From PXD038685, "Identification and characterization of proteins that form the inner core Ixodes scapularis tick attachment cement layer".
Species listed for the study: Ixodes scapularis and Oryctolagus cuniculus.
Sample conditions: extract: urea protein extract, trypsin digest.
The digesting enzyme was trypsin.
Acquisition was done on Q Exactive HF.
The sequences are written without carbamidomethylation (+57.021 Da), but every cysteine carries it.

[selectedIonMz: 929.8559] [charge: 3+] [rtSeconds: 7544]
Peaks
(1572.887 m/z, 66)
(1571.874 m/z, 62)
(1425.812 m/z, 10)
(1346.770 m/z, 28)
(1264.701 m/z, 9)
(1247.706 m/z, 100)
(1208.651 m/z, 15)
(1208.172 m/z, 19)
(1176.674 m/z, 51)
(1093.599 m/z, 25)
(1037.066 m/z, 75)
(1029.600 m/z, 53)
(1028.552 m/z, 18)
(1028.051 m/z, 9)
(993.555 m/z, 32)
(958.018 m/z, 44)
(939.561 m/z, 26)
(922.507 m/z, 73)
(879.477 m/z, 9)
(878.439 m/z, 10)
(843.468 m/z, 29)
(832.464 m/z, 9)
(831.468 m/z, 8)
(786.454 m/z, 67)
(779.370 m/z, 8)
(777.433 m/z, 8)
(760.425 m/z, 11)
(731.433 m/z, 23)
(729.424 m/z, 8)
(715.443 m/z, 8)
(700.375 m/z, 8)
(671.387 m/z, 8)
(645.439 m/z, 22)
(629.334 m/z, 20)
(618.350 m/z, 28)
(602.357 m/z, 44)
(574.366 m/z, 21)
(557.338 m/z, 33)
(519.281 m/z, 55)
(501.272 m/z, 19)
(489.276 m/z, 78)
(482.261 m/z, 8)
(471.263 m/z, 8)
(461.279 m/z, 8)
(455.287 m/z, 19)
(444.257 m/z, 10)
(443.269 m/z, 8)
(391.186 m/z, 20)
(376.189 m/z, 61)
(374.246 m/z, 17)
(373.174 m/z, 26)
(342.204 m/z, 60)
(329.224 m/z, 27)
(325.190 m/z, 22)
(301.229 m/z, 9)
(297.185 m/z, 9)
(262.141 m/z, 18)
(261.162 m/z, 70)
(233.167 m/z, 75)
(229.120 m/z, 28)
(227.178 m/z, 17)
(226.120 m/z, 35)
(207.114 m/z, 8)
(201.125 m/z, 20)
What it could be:
1. LFLDLLSAAGTNPQVAFGLQLVKEDK: 99%
Formula: C128H207N31O38
Theoretical neutral mass: 2786.5218 Da
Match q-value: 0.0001
Taxon: Ixodes scapularis
Neutral mass: 2786.546 Da
Order taken from the database: L1-F2, G10-T11, P13-Q14, G18-Q20, D25-K26
Assignments: internal LS at 201.125; internal PQ at 226.120; internal LL at 227.178; internal LD at 229.120; a_2 at 233.167; b_2 at 261.162; y_2 at 262.141; internal PQV at 325.190; internal LDL at 342.204; y_3-18 at 373.174; b_3 at 374.246; internal FLD at 376.189; y_3 at 391.186; internal LDLL at 455.287; a_4 at 461.279; b_4-18 at 471.263; b_4 at 489.276; y_4-18 at 501.272; y_4 at 519.281; a_5 at 574.366; b_5 at 602.357; y_5 at 618.350; b_6 at 715.443; y_6 at 731.433; y_14-18^2 at 777.433; y_14^2 at 786.454; y_15^2 at 843.468; y_17^2 at 922.507; y_18^2 at 958.018; y_19^2 at 993.555; y_20-18^2 at 1028.051; y_20-17^2 at 1028.552; y_9 at 1029.600; y_20^2 at 1037.066; y_21^2 at 1093.599; y_10 at 1176.674; y_11 at 1247.706; y_12 at 1346.770; y_14 at 1571.874; y_14 iso1 at 1572.887